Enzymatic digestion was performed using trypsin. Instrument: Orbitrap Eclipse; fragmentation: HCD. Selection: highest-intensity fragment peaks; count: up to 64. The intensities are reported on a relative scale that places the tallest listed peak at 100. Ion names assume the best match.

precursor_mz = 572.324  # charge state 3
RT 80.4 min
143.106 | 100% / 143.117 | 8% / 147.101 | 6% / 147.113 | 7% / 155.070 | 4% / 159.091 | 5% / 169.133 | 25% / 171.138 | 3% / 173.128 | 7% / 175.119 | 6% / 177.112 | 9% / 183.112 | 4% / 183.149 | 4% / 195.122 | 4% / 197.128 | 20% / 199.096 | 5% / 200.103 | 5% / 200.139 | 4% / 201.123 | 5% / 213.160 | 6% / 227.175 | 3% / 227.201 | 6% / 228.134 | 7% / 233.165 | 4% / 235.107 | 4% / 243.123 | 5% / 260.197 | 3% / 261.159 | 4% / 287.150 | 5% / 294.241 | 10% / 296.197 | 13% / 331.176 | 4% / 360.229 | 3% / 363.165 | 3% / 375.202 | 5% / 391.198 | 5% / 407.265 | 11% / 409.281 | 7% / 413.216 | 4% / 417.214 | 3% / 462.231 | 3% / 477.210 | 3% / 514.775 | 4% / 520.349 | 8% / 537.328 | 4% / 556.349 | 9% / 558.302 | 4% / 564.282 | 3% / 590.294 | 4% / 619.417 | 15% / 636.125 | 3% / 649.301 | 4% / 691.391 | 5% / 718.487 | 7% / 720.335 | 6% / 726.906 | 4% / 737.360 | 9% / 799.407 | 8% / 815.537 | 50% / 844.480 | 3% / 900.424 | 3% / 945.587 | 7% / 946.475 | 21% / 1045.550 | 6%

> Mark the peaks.
y1+: 147.113
a2+: 200.139
b2+: 228.134
y2+: 260.197
int PVV: 296.197
int VIF: 360.229
int YAQ: 363.165
b3+: 391.198
y3+: 407.265
int PVVI: 409.281
b4+: 462.231
int NYAQ: 477.210
y4+: 520.349
int PVVIF: 556.349
b5+: 590.294
y5+: 619.417
y6+: 718.487
b6-NH3+: 720.335
b6+: 737.360
y7+: 815.537
b7+: 900.424

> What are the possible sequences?
LNYAQFYPVVIFLK
ID confidence: very strong, 99%

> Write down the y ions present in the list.
y1, y2, y3, y4, y5, y6 and y7.

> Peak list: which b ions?
b2, b3, b4, b5, b6 and b7.

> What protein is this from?
Polychaetoid, isoform O (pyd, A0A0B4K6Y7), residues 930 to 943 (not unique: other genes encoding it, 1).

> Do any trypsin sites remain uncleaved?
None present.